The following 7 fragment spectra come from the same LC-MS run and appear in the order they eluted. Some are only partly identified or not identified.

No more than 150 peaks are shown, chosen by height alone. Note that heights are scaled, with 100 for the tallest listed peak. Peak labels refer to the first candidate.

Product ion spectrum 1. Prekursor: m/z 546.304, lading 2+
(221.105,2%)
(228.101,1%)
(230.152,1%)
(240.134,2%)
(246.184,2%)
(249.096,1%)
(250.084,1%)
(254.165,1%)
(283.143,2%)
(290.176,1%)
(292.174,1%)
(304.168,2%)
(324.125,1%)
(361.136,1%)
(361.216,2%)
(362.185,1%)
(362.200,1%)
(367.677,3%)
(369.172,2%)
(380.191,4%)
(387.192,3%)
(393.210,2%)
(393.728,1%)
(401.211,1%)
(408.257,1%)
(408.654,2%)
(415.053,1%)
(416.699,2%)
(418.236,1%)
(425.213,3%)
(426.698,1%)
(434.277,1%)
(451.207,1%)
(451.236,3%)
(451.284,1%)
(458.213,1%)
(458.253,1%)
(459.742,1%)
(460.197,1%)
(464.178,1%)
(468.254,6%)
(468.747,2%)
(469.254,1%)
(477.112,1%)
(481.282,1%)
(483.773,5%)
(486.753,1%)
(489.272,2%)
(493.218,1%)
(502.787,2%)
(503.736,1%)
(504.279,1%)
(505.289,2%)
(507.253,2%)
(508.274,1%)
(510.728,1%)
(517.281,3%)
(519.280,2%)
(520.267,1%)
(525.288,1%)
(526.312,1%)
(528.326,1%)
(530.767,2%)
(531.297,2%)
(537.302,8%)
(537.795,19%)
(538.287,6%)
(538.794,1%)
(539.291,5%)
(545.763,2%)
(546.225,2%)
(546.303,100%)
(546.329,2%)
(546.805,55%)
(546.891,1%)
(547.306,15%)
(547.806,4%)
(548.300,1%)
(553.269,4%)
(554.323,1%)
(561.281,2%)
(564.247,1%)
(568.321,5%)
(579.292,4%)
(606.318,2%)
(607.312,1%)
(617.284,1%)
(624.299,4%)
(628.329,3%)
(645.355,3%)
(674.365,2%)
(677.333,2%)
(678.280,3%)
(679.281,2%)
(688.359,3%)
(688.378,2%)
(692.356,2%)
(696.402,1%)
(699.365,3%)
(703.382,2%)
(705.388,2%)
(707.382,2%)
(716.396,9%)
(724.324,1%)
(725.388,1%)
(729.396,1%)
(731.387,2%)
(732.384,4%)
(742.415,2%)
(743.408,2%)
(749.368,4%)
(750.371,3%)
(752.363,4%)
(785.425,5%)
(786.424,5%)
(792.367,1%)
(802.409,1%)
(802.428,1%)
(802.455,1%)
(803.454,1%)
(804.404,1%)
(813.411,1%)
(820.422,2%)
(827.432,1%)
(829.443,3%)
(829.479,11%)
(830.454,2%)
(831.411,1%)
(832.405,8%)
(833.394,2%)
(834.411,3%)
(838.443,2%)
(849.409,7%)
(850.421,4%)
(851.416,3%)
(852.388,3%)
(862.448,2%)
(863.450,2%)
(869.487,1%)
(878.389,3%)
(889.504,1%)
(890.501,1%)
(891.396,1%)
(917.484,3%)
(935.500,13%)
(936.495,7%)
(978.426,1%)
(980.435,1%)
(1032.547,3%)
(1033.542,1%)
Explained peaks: 254.165 b2; 361.216 y3; 459.742 y9-NH3++; 468.254 y9++; 507.253 y4-NH3; 537.302 parent-H2O++; 537.795 parent-NH3++; 546.303 parent++; 546.805 parent++ isotope; 547.306 parent++ 2nd isotope; 547.806 parent++ 3rd isotope; 568.321 b6; 731.387 b7; 820.422 y8-H2O; 838.443 y8; 917.484 b9; 935.500 y9
Likeliest peptide: RPGSVAYVSR (strong, 95%)
Bond coverage: 5 of 9 | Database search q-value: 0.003 | Taxon: Homo sapiens

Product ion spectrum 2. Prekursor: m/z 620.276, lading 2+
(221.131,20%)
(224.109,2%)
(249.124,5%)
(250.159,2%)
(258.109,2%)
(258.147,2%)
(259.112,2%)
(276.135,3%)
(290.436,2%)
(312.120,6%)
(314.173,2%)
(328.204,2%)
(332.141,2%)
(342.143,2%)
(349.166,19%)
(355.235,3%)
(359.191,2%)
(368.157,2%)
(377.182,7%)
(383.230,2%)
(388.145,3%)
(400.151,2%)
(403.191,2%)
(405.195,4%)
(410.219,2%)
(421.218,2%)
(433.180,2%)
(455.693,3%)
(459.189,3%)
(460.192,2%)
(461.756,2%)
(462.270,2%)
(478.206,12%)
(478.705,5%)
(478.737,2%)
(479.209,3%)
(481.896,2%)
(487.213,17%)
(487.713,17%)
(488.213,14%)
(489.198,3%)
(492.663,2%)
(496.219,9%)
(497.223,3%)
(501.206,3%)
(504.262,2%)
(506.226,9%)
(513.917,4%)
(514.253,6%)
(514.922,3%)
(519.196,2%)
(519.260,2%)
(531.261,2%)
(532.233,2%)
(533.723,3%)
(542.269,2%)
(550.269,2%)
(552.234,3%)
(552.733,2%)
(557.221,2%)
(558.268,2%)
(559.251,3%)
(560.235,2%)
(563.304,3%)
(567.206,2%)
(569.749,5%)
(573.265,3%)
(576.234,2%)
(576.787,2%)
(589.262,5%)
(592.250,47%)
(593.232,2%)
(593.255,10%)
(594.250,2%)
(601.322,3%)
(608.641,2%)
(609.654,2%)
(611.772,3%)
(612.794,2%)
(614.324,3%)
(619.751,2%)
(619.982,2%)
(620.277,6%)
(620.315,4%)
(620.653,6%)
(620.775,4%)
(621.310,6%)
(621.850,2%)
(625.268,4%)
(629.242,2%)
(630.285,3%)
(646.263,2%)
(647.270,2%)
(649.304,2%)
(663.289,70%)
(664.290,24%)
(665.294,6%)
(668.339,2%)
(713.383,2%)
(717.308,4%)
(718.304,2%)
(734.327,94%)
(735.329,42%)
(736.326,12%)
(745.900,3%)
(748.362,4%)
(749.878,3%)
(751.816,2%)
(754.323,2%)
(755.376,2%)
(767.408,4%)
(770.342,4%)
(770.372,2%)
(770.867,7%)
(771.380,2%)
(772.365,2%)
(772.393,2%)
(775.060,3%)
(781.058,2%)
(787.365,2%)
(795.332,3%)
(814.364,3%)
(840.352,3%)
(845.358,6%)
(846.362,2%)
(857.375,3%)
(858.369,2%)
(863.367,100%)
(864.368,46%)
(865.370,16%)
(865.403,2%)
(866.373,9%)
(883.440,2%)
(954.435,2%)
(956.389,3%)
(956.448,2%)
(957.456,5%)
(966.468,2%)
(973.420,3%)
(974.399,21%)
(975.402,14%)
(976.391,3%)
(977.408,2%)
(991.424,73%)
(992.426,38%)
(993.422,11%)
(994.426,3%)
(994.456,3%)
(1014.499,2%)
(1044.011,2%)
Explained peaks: 221.131 a2; 249.124 b2; 258.109 internal QE; 276.135 internal FQ; 332.141 y5++; 349.166 y2; 377.182 b3; 478.206 y3; 479.209 y3 isotope; 487.213 y8-H2O++; 487.713 y8-H2O++ isotope; 488.213 y8-H2O++ 2nd isotope; 489.198 b4-NH3; 496.219 y8++; 506.226 b4; 559.251 b5-H2O; 560.235 b5-NH3; 569.749 y9++; 592.250 y4; 593.255 y4 isotope; 611.772 parent-NH3++; 620.277 parent++; 620.775 parent++ isotope; 630.285 b6-H2O; 646.263 y5-NH3; 663.289 y5; 664.290 y5 isotope; 665.294 y5 2nd isotope; 717.308 y6-NH3; 718.304 y6-NH3 isotope; 734.327 y6; 735.329 y6 isotope; 736.326 y6 2nd isotope; 845.358 y7-H2O; 846.362 y7-H2O isotope; 863.367 y7; 864.368 y7 isotope; 865.370 y7 2nd isotope; 866.373 y7 3rd isotope; 973.420 y8-H2O; 974.399 y8-NH3; 975.402 y8-NH3 isotope; 991.424 y8; 992.426 y8 isotope; 993.422 y8 2nd isotope; 994.426 y8 3rd isotope
Likeliest peptide: TFQEAANEC[+71.0371]R (very strong, 99%)
Bond coverage: 8 of 9 | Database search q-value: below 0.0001 | Taxon: Homo sapiens

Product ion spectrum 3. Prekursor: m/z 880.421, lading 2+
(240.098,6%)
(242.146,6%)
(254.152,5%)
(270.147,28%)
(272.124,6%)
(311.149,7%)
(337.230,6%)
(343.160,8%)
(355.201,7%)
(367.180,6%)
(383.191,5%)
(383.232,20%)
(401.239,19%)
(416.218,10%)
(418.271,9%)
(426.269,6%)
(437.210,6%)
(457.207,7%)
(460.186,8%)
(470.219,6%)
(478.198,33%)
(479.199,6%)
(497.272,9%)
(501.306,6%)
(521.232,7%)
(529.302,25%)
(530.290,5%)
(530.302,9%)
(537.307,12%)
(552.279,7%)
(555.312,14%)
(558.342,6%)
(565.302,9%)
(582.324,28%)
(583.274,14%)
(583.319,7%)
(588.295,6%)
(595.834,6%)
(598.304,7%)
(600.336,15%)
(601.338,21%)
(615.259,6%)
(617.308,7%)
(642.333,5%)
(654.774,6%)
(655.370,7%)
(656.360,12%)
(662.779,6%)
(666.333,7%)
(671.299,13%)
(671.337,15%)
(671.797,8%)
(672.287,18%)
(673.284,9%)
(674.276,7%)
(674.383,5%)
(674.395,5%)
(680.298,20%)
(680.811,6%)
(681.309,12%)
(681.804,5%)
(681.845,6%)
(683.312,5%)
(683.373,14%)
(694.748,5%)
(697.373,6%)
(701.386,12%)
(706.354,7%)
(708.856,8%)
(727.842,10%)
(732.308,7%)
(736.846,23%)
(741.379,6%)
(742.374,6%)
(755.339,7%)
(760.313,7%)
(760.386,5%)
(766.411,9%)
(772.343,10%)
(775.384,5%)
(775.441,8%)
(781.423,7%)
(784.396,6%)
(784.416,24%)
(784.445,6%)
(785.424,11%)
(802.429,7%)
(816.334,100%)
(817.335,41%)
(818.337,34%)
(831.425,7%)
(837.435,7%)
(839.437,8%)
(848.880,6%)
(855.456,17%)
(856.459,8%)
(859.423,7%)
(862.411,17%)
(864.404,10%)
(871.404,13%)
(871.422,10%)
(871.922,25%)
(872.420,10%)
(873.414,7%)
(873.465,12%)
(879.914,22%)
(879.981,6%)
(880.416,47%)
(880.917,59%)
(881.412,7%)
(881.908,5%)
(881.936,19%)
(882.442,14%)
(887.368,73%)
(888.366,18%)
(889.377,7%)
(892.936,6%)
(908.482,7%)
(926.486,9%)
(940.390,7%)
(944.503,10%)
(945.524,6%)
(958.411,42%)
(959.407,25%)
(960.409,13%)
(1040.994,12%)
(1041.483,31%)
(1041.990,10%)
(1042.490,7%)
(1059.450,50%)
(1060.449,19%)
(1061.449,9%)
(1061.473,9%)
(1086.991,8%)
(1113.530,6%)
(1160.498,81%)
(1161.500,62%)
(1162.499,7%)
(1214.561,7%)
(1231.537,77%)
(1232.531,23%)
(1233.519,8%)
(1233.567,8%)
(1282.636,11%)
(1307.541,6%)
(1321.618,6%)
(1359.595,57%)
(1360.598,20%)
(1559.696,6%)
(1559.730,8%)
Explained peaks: 270.147 b3-H2O; 383.232 b4-H2O; 401.239 b4; 416.218 internal SSIQ; 460.186 y4-H2O; 478.198 y4; 479.199 y4 isotope; 501.306 a5; 521.232 y11-H2O++; 529.302 b5; 530.302 b5 isotope; 582.324 b6-H2O; 583.319 b6-NH3; 600.336 b6; 615.259 y5; 671.299 y14-H2O++; 671.797 y14-H2O++ isotope; 672.287 y6; 680.298 y14++; 681.845 b15-NH3++; 683.373 b7-H2O; 701.386 b7; 727.842 y15-H2O++; 736.846 y15++; 775.384 b17-H2O++; 784.396 b17++; 784.416 b8-H2O; 785.424 b8-H2O isotope; 802.429 b8; 816.334 y8; 817.335 y8 isotope; 818.337 y8 2nd isotope; 855.456 b9-H2O; 856.459 b9-H2O isotope; 871.404 parent-H2O++; 873.465 b9; 880.416 parent++; 880.917 parent++ isotope; 881.412 parent++ 2nd isotope; 881.908 parent++ 3rd isotope; 887.368 y9; 888.366 y9 isotope; 889.377 y9 2nd isotope; 926.486 b10-H2O; 940.390 y10-H2O; 944.503 b10; 958.411 y10; 959.407 y10 isotope; 960.409 y10 2nd isotope; 1059.450 y11; 1060.449 y11 isotope; 1061.449 y11 2nd isotope; 1160.498 y12; 1161.500 y12 isotope; 1162.499 y12 2nd isotope; 1231.537 y13; 1232.531 y13 isotope; 1282.636 b14; 1359.595 y14; 1360.598 y14 isotope; 1559.696 y16
Likeliest peptide: ISSIQATTAAGSGHPTSC[+71.0371] (very strong, 99%)
Bond coverage: 13 of 17 | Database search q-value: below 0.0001 | Taxon: Homo sapiens

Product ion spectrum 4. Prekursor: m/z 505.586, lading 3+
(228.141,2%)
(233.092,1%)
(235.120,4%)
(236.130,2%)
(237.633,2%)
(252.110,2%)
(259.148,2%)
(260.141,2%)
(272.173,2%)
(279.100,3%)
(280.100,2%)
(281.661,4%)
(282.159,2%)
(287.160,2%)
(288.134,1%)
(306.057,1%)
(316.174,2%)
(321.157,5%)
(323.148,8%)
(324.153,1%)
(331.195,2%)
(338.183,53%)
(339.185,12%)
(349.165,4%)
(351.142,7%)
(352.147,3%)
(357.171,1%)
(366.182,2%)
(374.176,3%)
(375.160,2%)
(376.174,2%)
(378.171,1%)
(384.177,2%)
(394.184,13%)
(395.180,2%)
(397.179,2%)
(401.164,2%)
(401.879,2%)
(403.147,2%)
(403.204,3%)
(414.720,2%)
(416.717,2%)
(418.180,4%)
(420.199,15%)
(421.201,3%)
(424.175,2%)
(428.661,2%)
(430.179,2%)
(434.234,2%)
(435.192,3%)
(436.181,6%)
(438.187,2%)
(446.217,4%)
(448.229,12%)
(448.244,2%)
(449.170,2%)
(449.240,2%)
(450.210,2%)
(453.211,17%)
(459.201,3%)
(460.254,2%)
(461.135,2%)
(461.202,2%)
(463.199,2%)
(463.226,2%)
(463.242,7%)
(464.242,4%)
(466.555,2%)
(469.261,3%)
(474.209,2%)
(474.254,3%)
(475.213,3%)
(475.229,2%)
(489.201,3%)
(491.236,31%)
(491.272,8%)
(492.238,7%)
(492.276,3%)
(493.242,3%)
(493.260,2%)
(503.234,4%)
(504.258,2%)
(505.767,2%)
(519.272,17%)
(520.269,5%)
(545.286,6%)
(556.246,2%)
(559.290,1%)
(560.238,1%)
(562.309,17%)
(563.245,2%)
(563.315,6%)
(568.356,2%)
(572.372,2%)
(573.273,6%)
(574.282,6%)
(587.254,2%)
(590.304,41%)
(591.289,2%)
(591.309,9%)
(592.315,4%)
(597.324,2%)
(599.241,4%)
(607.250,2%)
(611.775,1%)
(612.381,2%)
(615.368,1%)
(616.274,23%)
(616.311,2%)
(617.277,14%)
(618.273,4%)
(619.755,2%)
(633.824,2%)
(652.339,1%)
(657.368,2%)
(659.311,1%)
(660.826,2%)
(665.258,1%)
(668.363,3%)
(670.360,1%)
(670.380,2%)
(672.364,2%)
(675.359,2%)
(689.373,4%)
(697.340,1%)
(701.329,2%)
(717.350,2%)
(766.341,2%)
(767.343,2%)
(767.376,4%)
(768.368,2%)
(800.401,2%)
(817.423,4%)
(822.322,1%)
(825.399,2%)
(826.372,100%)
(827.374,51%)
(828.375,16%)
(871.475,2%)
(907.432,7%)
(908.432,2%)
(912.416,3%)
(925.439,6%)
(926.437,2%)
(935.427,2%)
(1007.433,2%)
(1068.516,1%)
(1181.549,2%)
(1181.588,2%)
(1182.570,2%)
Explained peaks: 235.120 internal PH; 252.110 internal HN; 260.141 b5++; 279.100 internal YD; 316.174 b3-H2O; 321.157 y2-NH3; 323.148 internal HNA; 324.153 internal HNA isotope; 338.183 y2; 339.185 y2 isotope; 349.165 y5-H2O++; 394.184 internal HNAA; 420.199 internal PHNA; 421.201 internal PHNA isotope; 435.192 y3-H2O; 436.181 y3-NH3; 448.229 b4; 453.211 y3; 463.226 y7++; 489.201 internal Q[-17.0265]VYD; 491.236 internal PHNAA; 491.272 a5; 492.238 internal PHNAA isotope; 492.276 a5 isotope; 493.242 internal PHNAA 2nd isotope; 519.272 b5; 562.309 a6; 563.315 a6 isotope; 573.273 b6-NH3; 590.304 b6; 591.289 y10++; 591.309 b6 isotope; 592.315 b6 2nd isotope; 599.241 y4-NH3; 616.274 y4; 617.277 y4 isotope; 689.373 b7; 697.340 y5-H2O; 800.401 b8; 826.372 y6; 827.374 y6 isotope; 828.375 y6 2nd isotope; 907.432 y7-H2O; 908.432 y7-H2O isotope; 925.439 y7; 926.437 y7 isotope; 1181.549 y10
Likeliest peptide: VPHNAAVQ[-17.0265]VYDYR (moderate, 70%) / another sequence or form (very weak, 30%)

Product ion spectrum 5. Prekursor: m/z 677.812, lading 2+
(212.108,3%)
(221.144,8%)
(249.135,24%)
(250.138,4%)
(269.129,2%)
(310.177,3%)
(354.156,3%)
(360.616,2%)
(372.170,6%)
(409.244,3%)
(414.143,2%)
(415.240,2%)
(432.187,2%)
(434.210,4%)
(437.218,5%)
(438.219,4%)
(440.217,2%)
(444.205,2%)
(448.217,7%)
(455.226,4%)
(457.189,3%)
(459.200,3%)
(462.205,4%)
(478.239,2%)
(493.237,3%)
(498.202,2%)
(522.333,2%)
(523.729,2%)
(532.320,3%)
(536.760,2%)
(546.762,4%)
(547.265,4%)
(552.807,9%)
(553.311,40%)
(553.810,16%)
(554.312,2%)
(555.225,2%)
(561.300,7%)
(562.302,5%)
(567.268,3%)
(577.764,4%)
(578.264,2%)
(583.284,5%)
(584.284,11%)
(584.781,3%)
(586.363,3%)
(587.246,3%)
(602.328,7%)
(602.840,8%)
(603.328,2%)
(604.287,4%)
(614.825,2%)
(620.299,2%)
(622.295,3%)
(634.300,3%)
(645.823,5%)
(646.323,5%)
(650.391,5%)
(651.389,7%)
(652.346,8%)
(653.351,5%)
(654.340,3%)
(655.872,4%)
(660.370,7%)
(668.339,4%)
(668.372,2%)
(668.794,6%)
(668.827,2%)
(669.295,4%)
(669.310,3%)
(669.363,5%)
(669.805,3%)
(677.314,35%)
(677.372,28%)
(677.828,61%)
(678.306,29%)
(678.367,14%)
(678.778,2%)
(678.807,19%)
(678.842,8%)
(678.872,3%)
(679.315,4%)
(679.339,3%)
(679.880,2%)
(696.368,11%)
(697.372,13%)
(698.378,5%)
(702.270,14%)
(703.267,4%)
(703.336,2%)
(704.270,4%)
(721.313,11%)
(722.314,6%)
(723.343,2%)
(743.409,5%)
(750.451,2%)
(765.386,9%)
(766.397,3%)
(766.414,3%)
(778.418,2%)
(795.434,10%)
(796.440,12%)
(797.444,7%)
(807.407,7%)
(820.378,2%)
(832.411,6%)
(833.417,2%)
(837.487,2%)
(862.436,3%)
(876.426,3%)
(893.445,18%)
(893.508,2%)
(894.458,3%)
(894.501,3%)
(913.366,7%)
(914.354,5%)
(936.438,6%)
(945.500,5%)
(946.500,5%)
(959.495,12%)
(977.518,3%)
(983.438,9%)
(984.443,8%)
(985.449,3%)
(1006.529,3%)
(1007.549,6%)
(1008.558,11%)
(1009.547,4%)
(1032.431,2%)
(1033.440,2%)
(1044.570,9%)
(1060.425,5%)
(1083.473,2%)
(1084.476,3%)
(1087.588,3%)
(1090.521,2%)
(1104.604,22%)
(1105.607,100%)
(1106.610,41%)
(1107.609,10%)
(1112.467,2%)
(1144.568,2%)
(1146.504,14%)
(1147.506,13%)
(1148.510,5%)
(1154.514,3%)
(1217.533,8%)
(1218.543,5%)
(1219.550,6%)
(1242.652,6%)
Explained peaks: 354.156 b3-H2O; 372.170 b3; 459.200 y3-NH3; 547.265 y4; 634.300 b5; 668.794 parent-H2O++; 669.295 parent-H2O++ isotope; 721.313 y5; 722.314 y5 isotope; 820.378 y6; 983.438 y7; 984.443 y7 isotope; 985.449 y7 2nd isotope; 1146.504 y8; 1147.506 y8 isotope; 1148.510 y8 2nd isotope; 1217.533 y9; 1218.543 y9 isotope; 1219.550 y9 2nd isotope
Likeliest peptide: HAYYVC[+71.0371]AWDR (moderate, 65%) / another sequence or form (very weak, 35%)

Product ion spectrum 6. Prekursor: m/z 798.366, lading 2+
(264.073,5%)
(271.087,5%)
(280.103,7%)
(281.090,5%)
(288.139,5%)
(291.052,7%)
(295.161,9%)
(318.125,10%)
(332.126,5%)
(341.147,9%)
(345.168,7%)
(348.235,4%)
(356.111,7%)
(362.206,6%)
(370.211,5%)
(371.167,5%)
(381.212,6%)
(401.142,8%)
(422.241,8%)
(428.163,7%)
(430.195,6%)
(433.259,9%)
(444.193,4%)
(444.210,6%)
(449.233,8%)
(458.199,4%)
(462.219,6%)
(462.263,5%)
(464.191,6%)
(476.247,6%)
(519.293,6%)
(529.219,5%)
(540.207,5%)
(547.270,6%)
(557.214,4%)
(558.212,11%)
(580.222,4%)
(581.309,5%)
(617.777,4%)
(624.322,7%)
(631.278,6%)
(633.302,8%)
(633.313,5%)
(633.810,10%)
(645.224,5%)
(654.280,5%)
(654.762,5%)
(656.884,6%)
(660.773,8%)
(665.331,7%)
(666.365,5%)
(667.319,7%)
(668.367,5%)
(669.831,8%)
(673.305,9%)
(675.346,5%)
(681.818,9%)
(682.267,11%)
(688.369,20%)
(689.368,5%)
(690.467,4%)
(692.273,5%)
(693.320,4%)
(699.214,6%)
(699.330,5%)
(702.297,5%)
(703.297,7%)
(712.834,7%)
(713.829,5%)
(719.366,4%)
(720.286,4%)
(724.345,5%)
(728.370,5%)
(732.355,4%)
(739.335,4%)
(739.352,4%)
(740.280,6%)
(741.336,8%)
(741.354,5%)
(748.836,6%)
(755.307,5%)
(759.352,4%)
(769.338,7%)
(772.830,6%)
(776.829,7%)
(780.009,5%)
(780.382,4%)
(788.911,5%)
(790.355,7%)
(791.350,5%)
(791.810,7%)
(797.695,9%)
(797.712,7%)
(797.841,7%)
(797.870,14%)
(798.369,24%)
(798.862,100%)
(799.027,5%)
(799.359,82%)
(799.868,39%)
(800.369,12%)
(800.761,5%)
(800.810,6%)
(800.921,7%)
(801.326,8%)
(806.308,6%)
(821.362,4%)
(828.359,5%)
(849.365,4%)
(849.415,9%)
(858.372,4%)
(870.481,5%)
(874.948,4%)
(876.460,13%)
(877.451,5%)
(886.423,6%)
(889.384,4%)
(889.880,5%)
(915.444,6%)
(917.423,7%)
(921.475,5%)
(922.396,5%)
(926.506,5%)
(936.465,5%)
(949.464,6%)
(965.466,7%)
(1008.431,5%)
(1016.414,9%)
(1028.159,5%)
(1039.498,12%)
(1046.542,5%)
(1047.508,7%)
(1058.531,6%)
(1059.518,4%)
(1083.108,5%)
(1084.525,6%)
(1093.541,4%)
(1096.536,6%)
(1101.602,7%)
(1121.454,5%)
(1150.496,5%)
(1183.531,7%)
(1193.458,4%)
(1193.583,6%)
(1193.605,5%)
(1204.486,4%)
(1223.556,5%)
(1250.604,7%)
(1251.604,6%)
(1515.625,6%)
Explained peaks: 318.125 a3; 529.219 a6; 557.214 b6; 688.369 y6; 689.368 y6 isotope; 712.834 y13++; 720.286 b7; 876.460 y8; 1039.498 y9; 1096.536 y10; 1193.583 y11; 1250.604 y12; 1251.604 y12 isotope
Likeliest peptide: GNC[+71.0371]GPGYSTPLEAMK (strong, 90%)
Bond coverage: 7 of 14 | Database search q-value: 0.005 | Taxon: Homo sapiens

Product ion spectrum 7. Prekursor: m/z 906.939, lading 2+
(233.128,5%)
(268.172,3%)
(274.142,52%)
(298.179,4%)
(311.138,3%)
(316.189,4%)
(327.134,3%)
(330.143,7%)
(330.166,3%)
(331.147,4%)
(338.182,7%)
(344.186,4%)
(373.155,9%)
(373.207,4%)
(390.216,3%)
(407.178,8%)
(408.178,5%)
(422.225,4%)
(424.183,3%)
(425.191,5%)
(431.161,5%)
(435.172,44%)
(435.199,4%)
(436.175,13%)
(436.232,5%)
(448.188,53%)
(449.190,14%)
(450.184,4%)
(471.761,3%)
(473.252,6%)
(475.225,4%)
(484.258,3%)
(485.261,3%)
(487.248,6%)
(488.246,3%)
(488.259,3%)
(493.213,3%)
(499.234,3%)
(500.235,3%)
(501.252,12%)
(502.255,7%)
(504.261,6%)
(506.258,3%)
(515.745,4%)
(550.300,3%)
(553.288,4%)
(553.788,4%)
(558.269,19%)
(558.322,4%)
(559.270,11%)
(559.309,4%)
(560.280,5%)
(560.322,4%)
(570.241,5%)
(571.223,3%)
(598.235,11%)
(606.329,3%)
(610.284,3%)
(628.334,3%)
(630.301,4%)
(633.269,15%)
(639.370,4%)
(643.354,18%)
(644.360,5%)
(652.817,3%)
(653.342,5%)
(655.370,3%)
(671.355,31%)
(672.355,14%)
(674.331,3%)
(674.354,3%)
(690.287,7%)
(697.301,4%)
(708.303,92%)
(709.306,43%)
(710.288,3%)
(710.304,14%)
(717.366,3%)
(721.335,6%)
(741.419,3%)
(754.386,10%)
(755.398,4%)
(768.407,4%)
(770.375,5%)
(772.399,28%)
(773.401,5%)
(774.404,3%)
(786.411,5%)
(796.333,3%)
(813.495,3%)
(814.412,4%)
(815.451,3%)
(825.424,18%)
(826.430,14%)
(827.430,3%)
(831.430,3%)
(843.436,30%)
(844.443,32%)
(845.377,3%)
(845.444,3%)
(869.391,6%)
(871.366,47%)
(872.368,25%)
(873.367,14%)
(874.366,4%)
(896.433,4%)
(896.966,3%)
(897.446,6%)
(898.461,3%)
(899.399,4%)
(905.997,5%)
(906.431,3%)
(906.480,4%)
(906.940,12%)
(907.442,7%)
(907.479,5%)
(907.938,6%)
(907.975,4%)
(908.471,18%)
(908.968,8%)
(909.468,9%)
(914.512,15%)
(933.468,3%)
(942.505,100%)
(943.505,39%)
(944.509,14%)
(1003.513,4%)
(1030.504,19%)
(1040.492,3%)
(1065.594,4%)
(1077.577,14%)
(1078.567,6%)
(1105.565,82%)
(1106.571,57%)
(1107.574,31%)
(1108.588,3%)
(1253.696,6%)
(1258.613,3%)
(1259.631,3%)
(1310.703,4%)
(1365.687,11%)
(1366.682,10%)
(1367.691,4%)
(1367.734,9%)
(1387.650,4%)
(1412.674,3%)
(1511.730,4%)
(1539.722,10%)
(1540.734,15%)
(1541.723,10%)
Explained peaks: 274.142 y3; 338.182 b3; 373.155 internal C[+71.0371]PT; 422.225 b8++; 435.172 internal PYC[+71.0371]; 436.175 internal PYC[+71.0371] isotope; 448.188 y4; 449.190 y4 isotope; 471.761 b9++; 473.252 a4; 501.252 b4; 502.255 b4 isotope; 553.288 b10++; 553.788 b10++ isotope; 558.269 b5; 559.270 b5 isotope; 598.235 internal YPYC[+71.0371]; 633.269 internal PYC[+71.0371]PT; 643.354 a6; 644.360 a6 isotope; 653.342 b6-H2O; 671.355 b6; 672.355 b6 isotope; 674.331 b12-H2O++; 690.287 y6-H2O; 708.303 y6; 709.306 y6 isotope; 710.304 y6 2nd isotope; 754.386 b7-H2O; 770.375 b13++; 772.399 b7; 773.401 b7 isotope; 774.404 b7 2nd isotope; 825.424 b8-H2O; 826.430 b8-H2O isotope; 827.430 b8-H2O 2nd isotope; 843.436 b8; 844.443 b8 isotope; 845.444 b8 2nd isotope; 871.366 y7; 872.368 y7 isotope; 873.367 y7 2nd isotope; 874.366 y7 3rd isotope; 906.940 parent++; 907.442 parent++ isotope; 907.938 parent++ 2nd isotope; 914.512 a9; 942.505 b9; 943.505 b9 isotope; 944.509 b9 2nd isotope; 1077.577 a10; 1105.565 b10; 1106.571 b10 isotope; 1107.574 b10 2nd isotope; 1365.687 b12; 1366.682 b12 isotope; 1367.691 b12 2nd isotope; 1511.730 a13; 1539.722 b13; 1540.734 b13 isotope
Likeliest peptide: SHLYGITAVYPYC[+71.0371]PTG (very strong, 99%)
Bond coverage: 10 of 15 | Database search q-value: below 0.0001 | Taxon: Homo sapiens

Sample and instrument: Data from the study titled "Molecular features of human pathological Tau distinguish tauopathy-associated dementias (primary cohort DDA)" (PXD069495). Origin (species): Homo sapiens. Recorded for this sample: material: cerebral cortex; clinical group: Alzheimer disease; extract: sarkosyl-insoluble fraction. Digestion protease: trypsin. Measured on timsTOF Pro.